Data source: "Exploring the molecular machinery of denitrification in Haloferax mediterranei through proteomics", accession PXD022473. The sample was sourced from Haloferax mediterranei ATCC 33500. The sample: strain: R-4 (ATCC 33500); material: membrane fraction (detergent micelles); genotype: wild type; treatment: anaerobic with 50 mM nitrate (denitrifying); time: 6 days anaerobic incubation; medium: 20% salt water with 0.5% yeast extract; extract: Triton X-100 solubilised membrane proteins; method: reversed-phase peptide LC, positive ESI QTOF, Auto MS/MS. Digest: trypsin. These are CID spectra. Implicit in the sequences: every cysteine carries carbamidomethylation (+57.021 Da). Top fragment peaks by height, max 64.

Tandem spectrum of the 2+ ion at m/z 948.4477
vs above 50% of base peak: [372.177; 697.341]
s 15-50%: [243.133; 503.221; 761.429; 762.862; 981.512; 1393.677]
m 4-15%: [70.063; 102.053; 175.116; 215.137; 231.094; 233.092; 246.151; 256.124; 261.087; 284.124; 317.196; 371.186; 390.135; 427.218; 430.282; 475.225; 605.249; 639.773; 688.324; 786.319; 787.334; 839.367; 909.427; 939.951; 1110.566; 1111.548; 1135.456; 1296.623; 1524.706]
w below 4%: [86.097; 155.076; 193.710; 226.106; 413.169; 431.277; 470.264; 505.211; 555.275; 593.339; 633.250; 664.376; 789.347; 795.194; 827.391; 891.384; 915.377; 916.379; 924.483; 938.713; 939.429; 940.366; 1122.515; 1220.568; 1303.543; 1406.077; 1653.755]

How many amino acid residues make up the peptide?
Residue count: 17.

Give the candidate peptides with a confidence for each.
LEEMPGEEGYPAYLAAR
Conf.: 99%
Other possibilities: -

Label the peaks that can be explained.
{"P immonium": 70.063, "L/I immonium": 86.097, "E immonium": 102.053, "y1": 175.116, "a2": 215.137, "b2": 243.133, "y2": 246.151, "internal PGE": 284.124, "y3": 317.196, "b3": 372.177, "internal EEM": 390.135, "internal PGEE": 413.169, "y4": 430.282, "a4": 475.225, "b4": 503.221, "y5": 593.339, "internal PGEEGY": 633.250, "y6": 664.376, "y13-H2O^2": 688.324, "y13^2": 697.341, "y7": 761.429, "y14^2": 762.862, "b7": 786.319, "y15^2": 827.391, "b8": 915.377, "b8 13C": 916.379, "y8": 924.483, "p-H2O^2": 939.429, "p-NH3^2": 939.951, "y9": 981.512, "y10": 1110.566, "b10": 1135.456, "y12": 1296.623, "b12": 1303.543, "y13": 1393.677, "y14": 1524.706, "y15": 1653.755}

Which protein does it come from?
A-type ATP synthase subunit A (atpA, I3R1D1), residues 351 to 367.

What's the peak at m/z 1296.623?
The peak at m/z 1296.623 is the ion y12, which here means the last 12 residues (GEEGYPAYLAAR), charge 1+.